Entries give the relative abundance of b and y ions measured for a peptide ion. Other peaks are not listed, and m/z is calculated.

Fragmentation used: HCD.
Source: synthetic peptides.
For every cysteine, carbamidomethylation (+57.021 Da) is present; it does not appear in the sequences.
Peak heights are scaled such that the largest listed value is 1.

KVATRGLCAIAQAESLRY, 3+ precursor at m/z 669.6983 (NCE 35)
1141.651; 0.111 "b11"
1121.595; 0.067 "y10"
1070.614; 0.089 "b10"
1050.558; 0.111 "y9"
957.530; 0.356 "b9"
939.996; 0.511 "y17^2"
937.474; 1.000 "y8"
913.507; 0.022 "b17^2"
890.462; 0.867 "y16^2"
886.493; 0.044 "b8"
866.437; 0.645 "y7"
854.944; 0.089 "y15^2"
738.378; 1.000 "y6"
726.462; 0.067 "b7"
667.341; 0.444 "y5"
635.358; 0.067 "b12^2"
571.329; 0.156 "b11^2"
556.357; 0.044 "b5"
538.298; 0.444 "y4"
535.811; 0.311 "b10^2"
479.269; 0.823 "b9^2"
451.266; 0.089 "y3"
443.750; 0.200 "b8^2"
338.182; 0.111 "y2"
299.208; 0.044 "b3"
228.171; 0.089 "b2"
182.081; 0.378 "y1"

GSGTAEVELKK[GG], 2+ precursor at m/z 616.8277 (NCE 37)
1031.573; 0.050 "y8"
930.525; 0.360 "y7"
859.488; 0.320 "y6"
730.446; 0.580 "y5"
631.377; 0.470 "y4"
502.335; 0.580 "y3"
389.251; 1.000 "y2"
374.167; 0.040 "b5"
303.130; 0.140 "b4"
261.156; 0.570 "y1"
145.061; 0.170 "b2"

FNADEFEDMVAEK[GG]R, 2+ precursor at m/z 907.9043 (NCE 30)
1553.690; 0.190 "y12"
1482.653; 0.270 "y11"
1367.626; 0.320 "y10"
1238.583; 0.730 "y9"
1099.404; 0.030 "b9"
1091.515; 0.940 "y8"
968.363; 0.050 "b8"
962.472; 0.880 "y7"
853.336; 0.050 "b7"
847.445; 0.530 "y6"
834.370; 0.040 "y13^2"
777.349; 0.070 "y12^2"
741.830; 0.040 "y11^2"
724.294; 0.080 "b6"
716.405; 0.520 "y5"
684.317; 0.020 "y10^2"
619.795; 0.030 "y9^2"
617.337; 1.000 "y4"
577.225; 0.200 "b5"
546.299; 0.300 "y3"
448.183; 0.280 "b4"
417.257; 0.450 "y2"
333.156; 0.250 "b3"
262.119; 0.910 "b2"
175.119; 0.240 "y1"

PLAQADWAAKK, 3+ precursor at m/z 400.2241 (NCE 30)
789.425; 0.420 "y7"
718.388; 0.180 "y6"
603.361; 0.500 "y5"
596.304; 0.660 "b6"
551.306; 0.180 "y10^2"
494.764; 0.220 "y9^2"
481.277; 0.250 "b5"
417.282; 1.000 "y4"
410.240; 0.630 "b4"
359.698; 0.120 "y6^2"
346.245; 0.530 "y3"
302.184; 0.110 "y5^2"
282.181; 0.450 "b3"
275.208; 0.320 "y2"
211.144; 0.410 "b2"
209.145; 0.100 "y4^2"
147.113; 0.410 "y1"

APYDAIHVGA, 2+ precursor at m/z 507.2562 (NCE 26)
942.468; 0.040 "y9"
845.415; 0.380 "y8"
768.367; 0.090 "b7"
682.352; 0.230 "y7"
631.309; 0.030 "b6"
567.325; 0.090 "y6"
518.225; 0.020 "b5"
496.288; 0.040 "y5"
471.738; 1.000 "y9^2"
462.732; 0.070 "b9^2"
447.187; 0.050 "b4"
434.222; 0.070 "b8^2"
423.211; 0.060 "y8^2"
384.687; 0.160 "b7^2"
383.204; 0.100 "y4"
332.160; 0.040 "b3"
246.145; 0.050 "y3"
169.097; 0.170 "b2"
147.076; 0.020 "y2"

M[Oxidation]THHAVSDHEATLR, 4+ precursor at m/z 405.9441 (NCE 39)
1098.554; 0.026 "y10"
1027.517; 0.053 "y9"
928.448; 0.105 "y8"
841.416; 0.026 "y7"
726.389; 0.158 "y6"
618.310; 0.053 "y11^2"
589.330; 0.658 "y5"
549.781; 0.053 "y10^2"
523.208; 0.053 "b4"
514.262; 0.079 "y9^2"
464.728; 0.263 "y8^2"
460.288; 1.000 "y4"
458.229; 0.026 "y12^3"
448.190; 0.053 "b8^2"
421.212; 0.079 "y7^2"
412.542; 0.053 "y11^3"
389.251; 0.421 "y3"
386.149; 0.237 "b3"
363.698; 0.395 "y6^2"
310.154; 0.026 "y8^3"
299.129; 0.053 "b8^3"
288.203; 0.184 "y2"
175.119; 0.605 "y1"

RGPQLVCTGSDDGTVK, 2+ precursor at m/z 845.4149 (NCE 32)
1543.717; 0.318 "b15"
1444.649; 0.506 "b14"
1343.601; 0.224 "b13"
1286.579; 1.000 "b12"
1171.552; 0.800 "b11"
1138.505; 0.059 "y11"
1056.526; 0.188 "b10"
1039.436; 0.177 "y10"
969.493; 0.200 "b9"
912.472; 0.259 "b8"
879.405; 0.071 "y9"
811.424; 0.306 "b7"
778.358; 0.071 "y8"
772.362; 0.059 "b15^2"
722.828; 0.165 "b14^2"
651.394; 0.753 "b6"
643.793; 0.071 "b12^2"
586.280; 0.106 "b11^2"
552.325; 0.212 "b5"
519.277; 0.506 "y5"
439.241; 0.129 "b4"
404.250; 0.847 "y4"
347.229; 0.094 "y3"
246.181; 0.624 "y2"
147.113; 0.812 "y1"

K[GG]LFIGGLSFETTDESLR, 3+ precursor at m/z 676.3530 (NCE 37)
1184.543; 0.150 "y10"
1097.511; 0.220 "y9"
950.443; 0.600 "y8"
930.541; 0.250 "b8"
843.509; 0.160 "b7"
821.400; 1.000 "y7"
730.425; 0.400 "b6"
720.352; 0.610 "y6"
673.403; 0.090 "b5"
619.305; 0.670 "y5"
616.382; 0.200 "b4"
504.278; 0.650 "y4"
503.298; 0.290 "b3"
375.235; 0.280 "y3"
356.229; 0.160 "b2"
288.203; 0.090 "y2"
175.119; 0.380 "y1"

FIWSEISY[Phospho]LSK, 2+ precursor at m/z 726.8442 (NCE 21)
1306.576; 0.030 "b10"
1219.543; 0.040 "b9"
1192.529; 0.750 "y9"
1106.459; 0.020 "b8"
1006.449; 0.430 "y8"
919.417; 0.150 "y7"
863.430; 0.050 "b7"
790.375; 0.260 "y6"
776.398; 0.090 "b6"
677.291; 0.220 "y5"
663.314; 0.110 "b5"
653.310; 0.050 "y10^2"
596.768; 1.000 "y9^2"
590.259; 0.080 "y4"
534.271; 0.070 "b4"
447.239; 0.170 "b3"
347.229; 0.060 "y3"
261.160; 0.360 "b2"
234.145; 0.050 "y2"
147.113; 0.040 "y1"